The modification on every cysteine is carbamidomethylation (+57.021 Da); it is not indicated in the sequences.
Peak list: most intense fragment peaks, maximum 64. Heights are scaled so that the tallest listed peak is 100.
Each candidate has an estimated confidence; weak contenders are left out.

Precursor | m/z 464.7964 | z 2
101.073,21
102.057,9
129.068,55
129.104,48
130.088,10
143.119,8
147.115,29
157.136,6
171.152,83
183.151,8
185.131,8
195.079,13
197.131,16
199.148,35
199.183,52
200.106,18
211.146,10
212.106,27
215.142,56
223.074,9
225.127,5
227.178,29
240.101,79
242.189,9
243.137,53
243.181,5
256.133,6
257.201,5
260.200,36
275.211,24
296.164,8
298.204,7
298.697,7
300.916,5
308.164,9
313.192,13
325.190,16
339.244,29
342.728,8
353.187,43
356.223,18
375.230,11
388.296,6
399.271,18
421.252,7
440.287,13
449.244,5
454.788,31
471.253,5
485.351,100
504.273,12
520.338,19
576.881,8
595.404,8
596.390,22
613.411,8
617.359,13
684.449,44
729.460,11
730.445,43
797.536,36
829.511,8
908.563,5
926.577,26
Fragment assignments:
ion	m/z
imm E	102.057
y1-H2O+	129.104
y1-NH3+	130.088
y1+	147.115
a2+	171.152
b2+	199.148
y2-H2O+	242.189
y2+	260.200
int(LIE)	356.223
y3+	375.230
int(LIEN[+0.9840])	471.253
y4+	504.273
y5+	617.359
y6+	730.445
y7+	829.511
Top candidate: VVLIEN[+0.9840]LK - secure, 99%
Modifications: deamidation on N6
Intensity explained: 27%
Backbone bonds with an ion: 7 of 7
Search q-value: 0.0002
From protein: NADH oxidase (CKN69_08080, A0A7Z8G4T1)
Precursor neutral mass: 927.578 Da
Order not shown by the fragments: none

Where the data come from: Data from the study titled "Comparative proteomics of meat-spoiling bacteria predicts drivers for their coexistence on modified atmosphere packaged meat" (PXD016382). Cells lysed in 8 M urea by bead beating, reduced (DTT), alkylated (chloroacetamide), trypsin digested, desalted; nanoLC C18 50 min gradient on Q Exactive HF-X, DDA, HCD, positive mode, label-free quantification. Conditions of this sample: material: bacterial cells; medium: meat simulation medium; time: exponential growth phase. Proteins were digested with trypsin. Acquisition: HCD on Q Exactive HF-X.